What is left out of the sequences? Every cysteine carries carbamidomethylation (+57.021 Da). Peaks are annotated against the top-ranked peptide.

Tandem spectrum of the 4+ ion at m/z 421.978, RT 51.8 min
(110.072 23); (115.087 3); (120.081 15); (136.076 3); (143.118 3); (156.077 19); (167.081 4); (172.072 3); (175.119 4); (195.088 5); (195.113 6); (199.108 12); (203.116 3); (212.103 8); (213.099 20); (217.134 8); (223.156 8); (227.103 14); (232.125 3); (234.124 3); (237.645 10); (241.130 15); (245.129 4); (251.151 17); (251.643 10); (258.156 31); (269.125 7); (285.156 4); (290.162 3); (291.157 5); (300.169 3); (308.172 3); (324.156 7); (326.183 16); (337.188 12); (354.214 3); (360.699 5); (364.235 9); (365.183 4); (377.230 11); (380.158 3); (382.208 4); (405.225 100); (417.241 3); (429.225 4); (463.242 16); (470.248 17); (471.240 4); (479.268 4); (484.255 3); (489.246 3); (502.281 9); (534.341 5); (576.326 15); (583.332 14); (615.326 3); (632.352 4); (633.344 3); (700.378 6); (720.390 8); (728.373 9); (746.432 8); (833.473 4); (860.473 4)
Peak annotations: 156.077: y1; 213.099: y2; 326.183: y3; 463.242: y4; 232.125: y4 2+; 576.326: y5; 746.432: y7; 860.473: y8; 479.268: y9 2+; 258.156: b2; 405.225: b3; 203.116: b3 2+; 502.281: b4; 251.643: b4 2+; 300.169: b5 2+; 728.373: b6; 195.088: y2-H2O; 308.172: y3-H2O; 241.130: b2-NH3; 377.230: a3; 700.378: a6; 172.072: int NG; 195.113: int PP; 199.108: int PE-CO; 212.103: int PN; 217.134: int FP-CO; 223.156: int LH-CO; 227.103: int PE; 245.129: int FP; 251.151: int LH; 269.125: int PNG; 285.156: int NGI; 324.156: int PPE; 364.235: int ILH; 382.208: int PNGI; 632.352: int PNGILH; 110.072: immonium H; 120.081: immonium F
Suggested sequence: TRFPPEPNGILHIGH, probability 99%
PTMs: none
Calculated mass: 1683.8845 Da
Matched intensity: 77%
Bond coverage: 12 of 14
Protein's organism: Homo sapiens
Precursor neutral mass: 1683.883 Da
Order taken from the database: T1-R2, G9-I10

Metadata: The sample is from Homo sapiens. The data were collected using HCD fragmentation.